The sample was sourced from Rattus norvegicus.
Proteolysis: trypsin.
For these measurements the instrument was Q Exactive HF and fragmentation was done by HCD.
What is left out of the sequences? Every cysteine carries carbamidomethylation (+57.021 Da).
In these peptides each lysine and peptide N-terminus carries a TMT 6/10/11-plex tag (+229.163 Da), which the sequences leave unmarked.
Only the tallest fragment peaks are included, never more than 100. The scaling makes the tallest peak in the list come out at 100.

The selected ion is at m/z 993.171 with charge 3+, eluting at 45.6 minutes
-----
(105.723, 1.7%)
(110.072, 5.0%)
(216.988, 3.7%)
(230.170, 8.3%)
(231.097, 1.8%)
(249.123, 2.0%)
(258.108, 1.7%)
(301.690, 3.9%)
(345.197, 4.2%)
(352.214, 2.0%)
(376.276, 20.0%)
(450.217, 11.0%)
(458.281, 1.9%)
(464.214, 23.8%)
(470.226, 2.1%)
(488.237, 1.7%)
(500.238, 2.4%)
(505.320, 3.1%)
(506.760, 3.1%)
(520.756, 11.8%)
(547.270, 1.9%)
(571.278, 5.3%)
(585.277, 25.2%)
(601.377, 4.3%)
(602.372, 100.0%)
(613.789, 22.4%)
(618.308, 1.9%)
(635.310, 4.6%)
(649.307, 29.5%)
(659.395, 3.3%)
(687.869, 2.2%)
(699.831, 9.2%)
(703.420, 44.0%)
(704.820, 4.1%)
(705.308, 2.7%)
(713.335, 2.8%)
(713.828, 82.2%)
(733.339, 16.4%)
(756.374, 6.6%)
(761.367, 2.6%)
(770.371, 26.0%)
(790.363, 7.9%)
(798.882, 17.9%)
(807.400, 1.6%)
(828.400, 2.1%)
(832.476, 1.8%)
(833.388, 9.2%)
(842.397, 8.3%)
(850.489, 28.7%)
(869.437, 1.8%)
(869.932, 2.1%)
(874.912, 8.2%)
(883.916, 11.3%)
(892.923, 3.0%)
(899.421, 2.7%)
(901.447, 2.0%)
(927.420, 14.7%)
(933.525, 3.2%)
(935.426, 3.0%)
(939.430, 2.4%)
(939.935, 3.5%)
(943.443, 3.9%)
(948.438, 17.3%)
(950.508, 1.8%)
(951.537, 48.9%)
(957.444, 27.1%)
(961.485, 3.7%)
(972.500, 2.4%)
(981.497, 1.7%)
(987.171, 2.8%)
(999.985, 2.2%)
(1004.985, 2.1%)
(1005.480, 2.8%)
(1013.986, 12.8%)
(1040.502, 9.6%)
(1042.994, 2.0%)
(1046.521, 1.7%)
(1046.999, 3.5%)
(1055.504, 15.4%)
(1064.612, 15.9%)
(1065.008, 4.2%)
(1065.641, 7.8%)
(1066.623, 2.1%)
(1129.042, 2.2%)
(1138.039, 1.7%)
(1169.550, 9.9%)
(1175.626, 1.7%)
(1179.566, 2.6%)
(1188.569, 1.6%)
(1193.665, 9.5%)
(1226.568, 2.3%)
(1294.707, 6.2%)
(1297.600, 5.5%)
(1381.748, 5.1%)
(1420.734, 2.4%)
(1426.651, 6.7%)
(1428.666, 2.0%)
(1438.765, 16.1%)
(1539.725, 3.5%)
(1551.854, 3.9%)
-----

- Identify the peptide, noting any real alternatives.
  DLCDGHLEGAEIGSTEITFTPEK, probability 0.99

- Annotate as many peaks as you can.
  y1 376.276
y2 505.320
y3 602.372
y3²⁺ 301.690
y4 703.420
y4²⁺ 352.214
y5 850.489
y6 951.537
y7 1064.612
y8 1193.665
y9 1294.707
y10 1381.748
y11 1438.765
y12 1551.854
b1 345.197
b2 458.281
b3 618.308
b4 733.339
b5 790.363
b6 927.420
b6²⁺ 464.214
b7 1040.502
b7²⁺ 520.756
b8 1169.550
b8²⁺ 585.277
b9 1226.568
b9²⁺ 613.789
b10 1297.600
b10²⁺ 649.307
b11 1426.651
b11²⁺ 713.828
b12 1539.725
b12²⁺ 770.371
b13²⁺ 798.882
b14²⁺ 842.397
b15²⁺ 892.923
b16²⁺ 957.444
b17²⁺ 1013.986
b19²⁺ 1138.039
b20²⁺ 1188.569
y5-H2O 832.476
y6-H2O 933.525
b11-H2O²⁺ 704.820
b12-H2O²⁺ 761.367
b14-H2O²⁺ 833.388
b15-H2O²⁺ 883.916
b16-H2O²⁺ 948.438
b17-H2O²⁺ 1004.985
b18-H2O²⁺ 1055.504
b19-H2O²⁺ 1129.042
b20-H2O²⁺ 1179.566
a6 899.421
precursor-H2O³⁺ 987.171
internal TE 231.097
internal TF 249.123
internal EGA 258.108
immonium H 110.072
cleaved tag 230.170
b17-H2O²⁺ iso1 1005.480